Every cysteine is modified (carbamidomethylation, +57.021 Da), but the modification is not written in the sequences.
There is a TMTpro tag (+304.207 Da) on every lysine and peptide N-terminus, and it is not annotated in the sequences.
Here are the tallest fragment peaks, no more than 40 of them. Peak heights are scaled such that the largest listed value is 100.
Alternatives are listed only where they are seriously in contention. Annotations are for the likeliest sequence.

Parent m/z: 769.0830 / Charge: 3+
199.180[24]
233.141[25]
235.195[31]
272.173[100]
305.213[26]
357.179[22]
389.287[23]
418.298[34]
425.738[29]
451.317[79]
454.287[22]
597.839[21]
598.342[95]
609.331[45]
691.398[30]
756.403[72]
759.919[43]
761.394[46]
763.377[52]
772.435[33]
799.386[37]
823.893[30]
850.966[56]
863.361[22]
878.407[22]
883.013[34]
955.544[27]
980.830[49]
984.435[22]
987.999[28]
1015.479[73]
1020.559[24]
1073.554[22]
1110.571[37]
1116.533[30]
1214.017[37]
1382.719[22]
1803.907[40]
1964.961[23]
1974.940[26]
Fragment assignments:
272.17 y2
305.21 cleaved tag
418.30 b1
598.34 b5++
759.92 b8++
763.38 b4
1110.57 y9
Top candidate: LDDDKPPEICLEPR
Confidence in the match: probable
Modifications: only the fixed ones
Monoisotopic mass: 2304.2281 Da
Bond coverage: 5 of 13
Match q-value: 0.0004
From protein: PHD finger protein 24 (PHF24, Q9UPV7)
Neutral mass: 2304.227 Da
Order taken from the database: P6-E8, I9-E12, P13-R14

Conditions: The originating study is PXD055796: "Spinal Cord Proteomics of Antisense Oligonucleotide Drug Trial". The sample was prepared from Homo sapiens. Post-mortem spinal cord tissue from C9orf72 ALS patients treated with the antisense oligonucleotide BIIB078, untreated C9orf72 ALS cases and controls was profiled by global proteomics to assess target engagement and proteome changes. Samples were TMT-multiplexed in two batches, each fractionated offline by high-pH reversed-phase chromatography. The sample: run type: fraction series; material: spinal cord tissue; extract: high-pH reversed-phase peptide fraction; fraction: 60. The digestion used trypsin. The peptide ions were fragmented by HCD; the mass spectrometer was Orbitrap Astral.